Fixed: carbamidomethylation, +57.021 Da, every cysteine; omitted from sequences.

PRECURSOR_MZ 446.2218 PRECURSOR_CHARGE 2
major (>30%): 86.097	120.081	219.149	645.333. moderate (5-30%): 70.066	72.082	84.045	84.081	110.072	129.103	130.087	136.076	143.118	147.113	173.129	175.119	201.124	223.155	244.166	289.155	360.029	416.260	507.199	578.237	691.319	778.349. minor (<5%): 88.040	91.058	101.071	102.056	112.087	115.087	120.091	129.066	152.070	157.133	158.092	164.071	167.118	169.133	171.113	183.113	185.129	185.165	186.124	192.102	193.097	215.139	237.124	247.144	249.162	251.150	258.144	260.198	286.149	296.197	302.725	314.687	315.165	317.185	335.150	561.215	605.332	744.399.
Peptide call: LSIAGN[+0.9840]CR (strong, 95%)
Chemical formula: C35H62N12O13S; Theoretical neutral mass: 890.4280 Da; Matched intensity: 37%; Backbone bonds with an ion: 6 of 7; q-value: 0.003; From protein: NADH-ubiquinone oxidoreductase 75 kDa subunit, mitochondrial (nuo-5, Q9N4Y8); Taxon: Caenorhabditis elegans; Measured neutral mass: 890.429 Da; Stretches of unproven order: G5-N6
Interpreted peaks: 175.119 [y1]; 335.150 [y2]; 507.199 [y4]; 578.237 [y5]; 691.319 [y6]; 778.349 [y7]; 201.124 [b2]; 158.092 [y1-NH3]; 561.215 [y5-NH3]; 183.113 [b2-H2O]; 296.197 [b3-H2O]; 173.129 [a2]; 86.097 [immonium L/I]; 112.087 [immonium R-NH3]

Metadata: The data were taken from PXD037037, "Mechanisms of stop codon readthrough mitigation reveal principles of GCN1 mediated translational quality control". Organisms in this study: Caenorhabditis elegans and Homo sapiens. The proteins underwent trypsin digestion. The mass spectrometer used was Q Exactive HF, with HCD as the fragmentation method.